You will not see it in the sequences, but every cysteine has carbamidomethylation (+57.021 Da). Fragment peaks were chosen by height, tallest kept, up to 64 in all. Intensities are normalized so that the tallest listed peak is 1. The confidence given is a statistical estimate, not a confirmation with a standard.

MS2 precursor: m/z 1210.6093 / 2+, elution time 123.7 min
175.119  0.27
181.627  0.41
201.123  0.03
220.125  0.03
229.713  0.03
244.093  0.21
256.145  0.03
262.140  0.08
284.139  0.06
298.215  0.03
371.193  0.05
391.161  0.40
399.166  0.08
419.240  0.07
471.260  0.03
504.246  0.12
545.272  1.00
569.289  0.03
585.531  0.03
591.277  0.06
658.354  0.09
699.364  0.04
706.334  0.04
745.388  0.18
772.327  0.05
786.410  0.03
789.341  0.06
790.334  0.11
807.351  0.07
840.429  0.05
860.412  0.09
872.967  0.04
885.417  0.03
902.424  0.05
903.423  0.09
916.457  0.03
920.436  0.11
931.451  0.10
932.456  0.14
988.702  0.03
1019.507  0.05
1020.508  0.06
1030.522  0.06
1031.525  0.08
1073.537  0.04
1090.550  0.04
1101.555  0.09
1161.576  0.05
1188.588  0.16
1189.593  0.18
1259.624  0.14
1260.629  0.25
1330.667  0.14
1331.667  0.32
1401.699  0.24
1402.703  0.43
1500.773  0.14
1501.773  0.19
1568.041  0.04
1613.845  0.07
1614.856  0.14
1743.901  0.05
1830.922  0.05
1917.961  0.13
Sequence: NEFLSSELVAAASAVADSLPWDK
Reliability: 99%
Competing matches: n/a
Modified residues: none | Chemical formula: C108H166N26O37 | Precursor error: +5.5 ppm | Matched intensity: 58% | Bonds covered: 18 of 22
Peak labels:
262.14  y2
545.27  y4
658.35  y5
745.39  y6
860.41  y7
931.45  y8
1030.52  y9
1101.56  y10
1188.59  y11
1259.62  y12
1330.67  y13
1401.70  y14
1500.77  y15
1613.85  y16
244.09  b2
391.16  b3
504.25  b4
591.28  b5
807.35  b7
920.44  b8
1019.51  b9
1090.55  b10
1161.58  b11
789.34  b7-H2O
902.42  b8-H2O
201.12  LS internal
256.15  PW-CO internal
284.14  PW internal
399.17  PWD internal
1020.51  b9 M+1
1189.59  y11 M+1
1501.77  y15 M+1

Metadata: Material from Cricetulus griseus was analysed. The peptides come from proteins digested with trypsin. Measured on Orbitrap Eclipse (HCD).